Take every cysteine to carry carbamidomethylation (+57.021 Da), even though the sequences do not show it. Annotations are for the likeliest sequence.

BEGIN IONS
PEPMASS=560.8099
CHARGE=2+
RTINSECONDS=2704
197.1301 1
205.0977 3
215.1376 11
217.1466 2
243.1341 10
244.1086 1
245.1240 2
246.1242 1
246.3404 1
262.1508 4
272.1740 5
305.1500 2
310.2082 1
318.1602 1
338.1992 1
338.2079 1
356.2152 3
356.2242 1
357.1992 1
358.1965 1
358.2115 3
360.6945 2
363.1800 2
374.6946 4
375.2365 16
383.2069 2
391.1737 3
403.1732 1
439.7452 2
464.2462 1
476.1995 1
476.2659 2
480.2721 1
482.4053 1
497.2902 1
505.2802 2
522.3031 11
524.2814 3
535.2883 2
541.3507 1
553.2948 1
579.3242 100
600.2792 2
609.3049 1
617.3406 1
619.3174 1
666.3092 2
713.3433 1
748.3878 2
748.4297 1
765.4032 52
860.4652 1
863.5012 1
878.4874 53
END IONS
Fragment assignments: y2+ +SR at 262.1508, y3+ +L at 375.2365, y4+ +F at 522.3031, y5+ +G at 579.3242, y6+ +W at 765.4032, y6++ at 383.2069, y7+ +L at 878.4874, y7++ at 439.7452, b2+ +EI at 243.1341, b3+ +L at 356.2152, y2-NH3+ at 245.1240, y3-NH3+ at 358.2115, y4-NH3+ at 505.2802, y6-NH3++ at 374.6946, b3-H2O+ at 338.2079, b4-H2O+ at 524.2814, a2+ at 215.1376, internal GF at 205.0977, internal WG at 244.1086, internal WGF at 391.1737
Plausible peptides:
  EILWGFLSR - firm, 99%
PTMs: none
Elemental formula: C54H81N13O13
Bonds covered: 6 of 8
Stretches of unproven order: E1-I2, S8-R9

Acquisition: The analysed material came from Caulobacter vibrioides NA1000. The sample: strain: NA1000; material: whole cells. Proteins were cut into peptides with trypsin. Mass spectrometer: timsTOF Pro.